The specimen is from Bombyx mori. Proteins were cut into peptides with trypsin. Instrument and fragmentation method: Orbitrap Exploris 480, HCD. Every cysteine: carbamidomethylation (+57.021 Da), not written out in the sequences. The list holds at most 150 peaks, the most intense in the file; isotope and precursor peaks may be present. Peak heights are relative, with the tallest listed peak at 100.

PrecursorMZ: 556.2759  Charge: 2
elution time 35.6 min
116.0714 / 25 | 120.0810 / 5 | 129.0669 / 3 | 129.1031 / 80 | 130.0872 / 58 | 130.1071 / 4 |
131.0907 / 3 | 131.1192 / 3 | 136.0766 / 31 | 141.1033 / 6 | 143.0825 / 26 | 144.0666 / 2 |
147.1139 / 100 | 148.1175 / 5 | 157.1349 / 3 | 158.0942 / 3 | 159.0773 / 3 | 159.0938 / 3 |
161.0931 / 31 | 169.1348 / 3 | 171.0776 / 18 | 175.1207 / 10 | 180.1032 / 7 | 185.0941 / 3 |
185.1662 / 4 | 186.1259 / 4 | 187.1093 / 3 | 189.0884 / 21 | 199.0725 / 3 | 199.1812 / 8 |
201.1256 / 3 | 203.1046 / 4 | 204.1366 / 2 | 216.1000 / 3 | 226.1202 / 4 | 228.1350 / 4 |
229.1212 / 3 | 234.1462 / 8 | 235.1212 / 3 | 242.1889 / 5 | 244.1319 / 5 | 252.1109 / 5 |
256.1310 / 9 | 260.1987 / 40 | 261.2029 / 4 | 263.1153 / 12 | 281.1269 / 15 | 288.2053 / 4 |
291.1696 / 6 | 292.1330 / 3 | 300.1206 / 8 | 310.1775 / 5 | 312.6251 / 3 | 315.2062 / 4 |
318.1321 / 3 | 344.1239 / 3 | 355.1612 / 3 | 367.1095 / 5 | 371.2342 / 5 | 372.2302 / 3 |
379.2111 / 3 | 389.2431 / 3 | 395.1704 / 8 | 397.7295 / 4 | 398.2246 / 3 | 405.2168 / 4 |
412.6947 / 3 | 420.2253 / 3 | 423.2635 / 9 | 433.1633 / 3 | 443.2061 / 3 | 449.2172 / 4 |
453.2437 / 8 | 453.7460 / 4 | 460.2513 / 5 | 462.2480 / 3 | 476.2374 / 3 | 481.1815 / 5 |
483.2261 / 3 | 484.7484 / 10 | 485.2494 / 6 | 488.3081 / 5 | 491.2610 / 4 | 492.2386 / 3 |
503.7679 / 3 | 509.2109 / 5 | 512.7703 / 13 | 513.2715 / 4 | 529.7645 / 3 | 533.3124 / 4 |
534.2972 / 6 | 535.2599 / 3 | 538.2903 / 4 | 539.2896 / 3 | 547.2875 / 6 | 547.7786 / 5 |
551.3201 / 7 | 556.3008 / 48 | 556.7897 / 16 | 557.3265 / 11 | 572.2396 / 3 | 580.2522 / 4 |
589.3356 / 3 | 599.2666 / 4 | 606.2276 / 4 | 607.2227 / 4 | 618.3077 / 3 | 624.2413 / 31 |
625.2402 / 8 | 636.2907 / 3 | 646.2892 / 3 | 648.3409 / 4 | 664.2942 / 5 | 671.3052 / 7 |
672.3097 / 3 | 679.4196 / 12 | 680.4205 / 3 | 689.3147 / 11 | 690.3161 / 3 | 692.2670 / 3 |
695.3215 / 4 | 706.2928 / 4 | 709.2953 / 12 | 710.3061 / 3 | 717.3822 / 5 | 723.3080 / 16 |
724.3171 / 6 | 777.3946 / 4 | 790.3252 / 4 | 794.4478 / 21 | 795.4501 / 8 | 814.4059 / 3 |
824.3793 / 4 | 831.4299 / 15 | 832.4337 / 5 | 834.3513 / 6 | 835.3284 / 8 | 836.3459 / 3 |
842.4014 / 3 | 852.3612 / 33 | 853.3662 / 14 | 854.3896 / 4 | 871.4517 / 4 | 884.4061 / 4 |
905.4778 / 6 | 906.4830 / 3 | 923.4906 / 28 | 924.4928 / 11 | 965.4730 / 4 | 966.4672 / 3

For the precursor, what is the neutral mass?
Using (m/z − 1.00728) × 2, the mass is 1110.537 Da.

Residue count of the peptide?
Its length is 9 residues.

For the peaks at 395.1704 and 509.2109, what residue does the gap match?
The spacing of 114.0405 matches asparagine (N), whose residue mass is 114.0429.

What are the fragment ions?
| m/z | ion |
|---|---|
| 116.0714 | a1 |
| 129.1031 | y1-H2O |
| 130.0872 | y1-NH3 |
| 130.1071 | y1-H2O iso1 |
| 131.0907 | y1-NH3 iso1 |
| 144.0666 | b1 |
| 147.1139 | y1 |
| 148.1175 | y1 iso1 |
| 201.1256 | internal VE-CO |
| 229.1212 | internal VE |
| 242.1889 | y2-H2O |
| 252.1109 | internal HN |
| 260.1987 | y2 |
| 261.2029 | y2 iso1 |
| 263.1153 | b2-H2O |
| 281.1269 | b2 |
| 312.6251 | b5++ |
| 344.1239 | internal NND |
| 371.2342 | y3-H2O |
| 389.2431 | y3 |
| 395.1704 | b3 |
| 476.2374 | y8-NH3++ |
| 481.1815 | internal HNND |
| 483.2261 | b8++ |
| 484.7484 | y8++ |
| 485.2494 | y8++ iso1 |
| 488.3081 | y4 |
| 509.2109 | b4 |
| 606.2276 | b5-H2O |
| 607.2227 | b5-NH3 |
| 624.2413 | b5 |
| 625.2402 | b5 iso1 |
| 706.2928 | b6-NH3 |
| 717.3822 | y6 |
| 723.3080 | b6 |
| 724.3171 | b6 iso1 |
| 814.4059 | y7-NH3 |
| 831.4299 | y7 |
| 832.4337 | y7 iso1 |
| 834.3513 | b7-H2O |
| 835.3284 | b7-NH3 |
| 852.3612 | b7 |
| 853.3662 | b7 iso1 |

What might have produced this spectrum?
[Acetyl]-THNNDVEIK [confident, 99%]